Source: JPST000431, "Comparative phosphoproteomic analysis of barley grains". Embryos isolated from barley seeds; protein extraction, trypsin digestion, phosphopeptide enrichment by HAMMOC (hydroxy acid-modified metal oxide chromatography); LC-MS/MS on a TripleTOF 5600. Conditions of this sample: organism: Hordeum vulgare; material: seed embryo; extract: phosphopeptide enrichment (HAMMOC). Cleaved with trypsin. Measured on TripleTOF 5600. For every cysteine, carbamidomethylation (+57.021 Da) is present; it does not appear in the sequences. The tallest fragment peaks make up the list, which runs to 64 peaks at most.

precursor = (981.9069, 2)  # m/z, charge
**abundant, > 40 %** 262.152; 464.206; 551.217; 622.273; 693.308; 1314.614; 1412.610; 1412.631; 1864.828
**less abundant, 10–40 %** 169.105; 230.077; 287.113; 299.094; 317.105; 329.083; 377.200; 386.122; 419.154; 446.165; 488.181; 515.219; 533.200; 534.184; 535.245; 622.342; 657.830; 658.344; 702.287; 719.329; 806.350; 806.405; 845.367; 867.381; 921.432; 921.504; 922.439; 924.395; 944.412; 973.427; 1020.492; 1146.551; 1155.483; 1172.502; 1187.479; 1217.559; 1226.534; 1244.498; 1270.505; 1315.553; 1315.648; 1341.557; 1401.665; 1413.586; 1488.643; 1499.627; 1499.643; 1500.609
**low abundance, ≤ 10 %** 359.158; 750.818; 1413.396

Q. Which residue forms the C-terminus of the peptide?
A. The residue is arginine (R).

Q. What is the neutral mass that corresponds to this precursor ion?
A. 1961.799 Da, obtained as 2 × (m/z − 1.00728).

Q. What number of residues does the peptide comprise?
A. 19 residues in total.

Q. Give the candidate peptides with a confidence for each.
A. DNSFSPAGS(ph)VDLASASDSR (near certain)

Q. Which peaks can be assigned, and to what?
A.
- b2, 230.08
- y2, 262.15
- b3-H2O, 299.09
- b3, 317.11
- b4-H2O, 446.17
- y4, 464.21
- b5-H2O, 533.20
- b5-NH3, 534.18
- y5, 535.25
- b5, 551.22
- y6, 622.27
- y14-H3PO4(2+), 657.83
- y7, 693.31
- y8, 806.41
- y17(2+), 867.38
- y9, 921.43
- y18(2+), 924.40
- b10-H3PO4, 944.41
- y10, 1020.49
- y12-H3PO4, 1146.55
- b12-H3PO4, 1172.50
- y11, 1187.48
- y13-H3PO4, 1217.56
- y12, 1244.50
- b12, 1270.51
- y14-H3PO4, 1314.61
- y13, 1315.55
- b13, 1341.56
- y15-H3PO4, 1401.67
- y14, 1412.61
- b16-H3PO4, 1488.64
- b15, 1499.63
- y15, 1499.64